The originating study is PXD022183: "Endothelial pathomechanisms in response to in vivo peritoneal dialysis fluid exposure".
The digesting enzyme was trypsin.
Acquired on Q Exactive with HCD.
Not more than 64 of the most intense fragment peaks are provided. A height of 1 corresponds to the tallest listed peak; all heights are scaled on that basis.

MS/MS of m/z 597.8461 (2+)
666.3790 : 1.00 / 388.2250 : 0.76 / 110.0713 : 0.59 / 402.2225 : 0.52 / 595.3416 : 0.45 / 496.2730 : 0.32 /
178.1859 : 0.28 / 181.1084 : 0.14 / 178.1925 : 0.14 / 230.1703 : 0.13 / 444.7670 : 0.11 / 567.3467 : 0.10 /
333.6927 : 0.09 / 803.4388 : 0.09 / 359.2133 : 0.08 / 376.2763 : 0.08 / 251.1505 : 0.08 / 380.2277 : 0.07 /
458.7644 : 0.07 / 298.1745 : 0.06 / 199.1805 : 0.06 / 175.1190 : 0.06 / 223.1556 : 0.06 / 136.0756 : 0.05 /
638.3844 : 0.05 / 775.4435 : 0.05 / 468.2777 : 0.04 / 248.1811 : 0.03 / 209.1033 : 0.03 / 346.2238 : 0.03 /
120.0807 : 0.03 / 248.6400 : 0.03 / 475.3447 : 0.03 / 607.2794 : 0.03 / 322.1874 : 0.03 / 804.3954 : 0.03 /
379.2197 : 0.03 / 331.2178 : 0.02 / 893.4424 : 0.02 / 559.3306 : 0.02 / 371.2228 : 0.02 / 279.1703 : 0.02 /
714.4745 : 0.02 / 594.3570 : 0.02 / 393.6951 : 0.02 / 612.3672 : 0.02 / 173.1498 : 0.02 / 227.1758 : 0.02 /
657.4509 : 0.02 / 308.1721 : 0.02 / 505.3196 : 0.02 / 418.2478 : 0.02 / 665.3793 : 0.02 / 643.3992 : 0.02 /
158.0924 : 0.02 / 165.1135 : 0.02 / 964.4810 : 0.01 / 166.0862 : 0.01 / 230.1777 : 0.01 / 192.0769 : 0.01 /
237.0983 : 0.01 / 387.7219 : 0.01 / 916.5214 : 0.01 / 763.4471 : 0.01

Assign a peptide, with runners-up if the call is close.
[TMT6plex]-EHVAHLLF
Confidence: high, 99%

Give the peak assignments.
110.07 -> H immonium, 120.08 -> F immonium, 166.09 -> y1, 181.11 -> int AH-CO, 199.18 -> int LL-CO, 209.10 -> int AH, 223.16 -> int HL-CO, 227.18 -> int LL, 230.17 -> intact tag, 251.15 -> int HL, 279.17 -> y2, 308.17 -> int HVA, 322.19 -> int AHL, 331.22 -> a1, 333.69 -> b4^2, 359.21 -> b1, 402.22 -> b5^2, 458.76 -> b6^2, 468.28 -> a2, 496.27 -> b2, 567.35 -> a3, 595.34 -> b3, 638.38 -> a4, 666.38 -> b4, 775.44 -> a5, 803.44 -> b5, 916.52 -> b6